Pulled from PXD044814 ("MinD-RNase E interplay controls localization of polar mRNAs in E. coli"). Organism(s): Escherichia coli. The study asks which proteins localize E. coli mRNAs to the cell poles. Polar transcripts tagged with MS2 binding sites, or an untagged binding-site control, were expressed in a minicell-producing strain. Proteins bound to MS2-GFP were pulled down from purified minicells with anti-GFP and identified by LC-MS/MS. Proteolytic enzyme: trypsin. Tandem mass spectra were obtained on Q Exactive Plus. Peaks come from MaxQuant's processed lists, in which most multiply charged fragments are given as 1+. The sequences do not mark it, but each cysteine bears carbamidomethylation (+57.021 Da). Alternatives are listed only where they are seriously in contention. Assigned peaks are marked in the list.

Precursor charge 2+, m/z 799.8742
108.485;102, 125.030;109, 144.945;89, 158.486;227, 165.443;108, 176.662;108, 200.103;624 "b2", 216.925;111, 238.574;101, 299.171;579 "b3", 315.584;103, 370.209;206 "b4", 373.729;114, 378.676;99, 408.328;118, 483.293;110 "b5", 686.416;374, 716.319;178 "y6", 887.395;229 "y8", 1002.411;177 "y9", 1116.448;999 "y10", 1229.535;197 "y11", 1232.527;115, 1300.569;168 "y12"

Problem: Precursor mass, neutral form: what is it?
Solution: In daltons, 1597.734, from (m/z − 1.00728) × 2.

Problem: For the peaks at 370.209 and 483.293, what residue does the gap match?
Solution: Gap: 113.084 | Match: leucine or isoleucine (L/I) | Residue mass: 113.084

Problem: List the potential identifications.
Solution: AQVAINDGNPDEAER (0.99)

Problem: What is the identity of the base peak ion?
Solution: The signal at m/z 1116.448 is annotated y10: the last 10 residues (NDGNPDEAER), charge 1+.